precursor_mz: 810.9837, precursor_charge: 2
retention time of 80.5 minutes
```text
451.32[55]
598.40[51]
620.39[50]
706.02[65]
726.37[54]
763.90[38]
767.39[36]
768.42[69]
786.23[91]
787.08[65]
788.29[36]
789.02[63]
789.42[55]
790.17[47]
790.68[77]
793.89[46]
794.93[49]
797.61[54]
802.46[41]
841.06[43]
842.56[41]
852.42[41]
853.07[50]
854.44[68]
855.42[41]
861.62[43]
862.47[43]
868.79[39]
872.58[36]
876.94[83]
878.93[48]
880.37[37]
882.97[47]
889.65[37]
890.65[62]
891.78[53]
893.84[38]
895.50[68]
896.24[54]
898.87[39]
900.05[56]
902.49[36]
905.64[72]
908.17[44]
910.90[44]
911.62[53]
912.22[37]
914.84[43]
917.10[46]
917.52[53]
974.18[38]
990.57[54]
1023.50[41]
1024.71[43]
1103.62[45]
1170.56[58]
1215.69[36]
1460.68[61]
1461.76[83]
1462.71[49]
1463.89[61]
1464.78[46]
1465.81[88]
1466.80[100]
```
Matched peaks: y1 451.32, y2 598.40, y3 726.37, y4 854.44, y7 1215.69, b3 620.39, b4 767.39, b5 895.50, b6 1023.50, b7 1170.56, y4 isotope 855.42
Sequence: [TMTpro]-TITFQQFK[TMTpro] (prob. 90%)
Modified residues: a TMTpro tag on the N-terminus and a TMTpro tag on K8
Chemical formula: C64[13C]14H123N13[15N]4O19
Bond coverage: 6 of 7
Precursor neutral mass: 1619.953 Da
Stretches of unproven order: I2-T3

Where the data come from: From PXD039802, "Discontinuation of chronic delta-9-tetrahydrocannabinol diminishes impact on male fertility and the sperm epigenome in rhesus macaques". The origin of the sample is Macaca mulatta. The sample: run type: fraction series; material: seminal fluid; mixed conditions: pre-THC, moderate THC, heavy THC and post-discontinuation samples plus pooled reference. Proteins were cut into peptides with trypsin. The measurements were made on Orbitrap Fusion. MS2 resolution: low (0.5 m/z tolerance).